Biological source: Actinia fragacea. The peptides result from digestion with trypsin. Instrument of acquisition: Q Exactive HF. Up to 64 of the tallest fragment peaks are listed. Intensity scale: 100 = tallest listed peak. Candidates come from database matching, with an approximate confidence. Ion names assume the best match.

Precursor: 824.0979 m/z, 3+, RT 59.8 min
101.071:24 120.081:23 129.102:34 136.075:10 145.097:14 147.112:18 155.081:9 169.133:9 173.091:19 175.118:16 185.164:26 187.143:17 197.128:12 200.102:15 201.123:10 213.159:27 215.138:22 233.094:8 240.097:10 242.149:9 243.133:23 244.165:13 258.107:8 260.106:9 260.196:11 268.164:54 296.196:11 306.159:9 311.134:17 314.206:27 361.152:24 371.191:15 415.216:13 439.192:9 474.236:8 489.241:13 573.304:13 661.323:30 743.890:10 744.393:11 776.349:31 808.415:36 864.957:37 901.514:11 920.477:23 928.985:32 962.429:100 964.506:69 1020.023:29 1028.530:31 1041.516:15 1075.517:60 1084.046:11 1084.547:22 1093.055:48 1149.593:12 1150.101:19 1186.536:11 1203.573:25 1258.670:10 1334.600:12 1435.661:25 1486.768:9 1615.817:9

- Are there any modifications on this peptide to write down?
  No reportable modification.

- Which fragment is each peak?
    147.112 y1 +K
  260.196 y2 +L
  901.514 y7
  1258.670 y10 +ELD
  1486.768 y12 +LD
  743.890 y12(2+)
  1615.817 y13 +E
  808.415 y13(2+)
  864.957 y14(2+) +I
  928.985 y15(2+) +Q
  964.506 y16(2+) +A
  1028.530 y17(2+) +Q
  1093.055 y18(2+) +E
  1149.593 y19(2+) +I
  173.091 b2 +AT
  415.216 b4 +IE
  129.102 y1-H2O
  920.477 y15-NH3(2+)
  1020.023 y17-NH3(2+)
  1084.046 y18-H2O(2+)
  1084.547 y18-NH3(2+)
  155.081 b2-H2O
  268.164 b3-H2O
  145.097 a2
  371.191 int IEQ
  101.071 imm Q
  744.393 y12(2+) M+1
  1150.101 y19(2+) M+1

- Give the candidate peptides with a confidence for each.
  ATIEQAQIELDELDRTQQQLK
Estimated confidence: very strong
Alternatives: n/a
Another precursor seems to contribute: LVTMQIWDTAGQER/2 at m/z 824.41, with y1 175.118, b2 213.159, b3 314.206, y4 489.241, b5 573.304, y6 661.323, y7 776.349, y8 962.429, y9 1075.517, y10 1203.573, y12 1435.661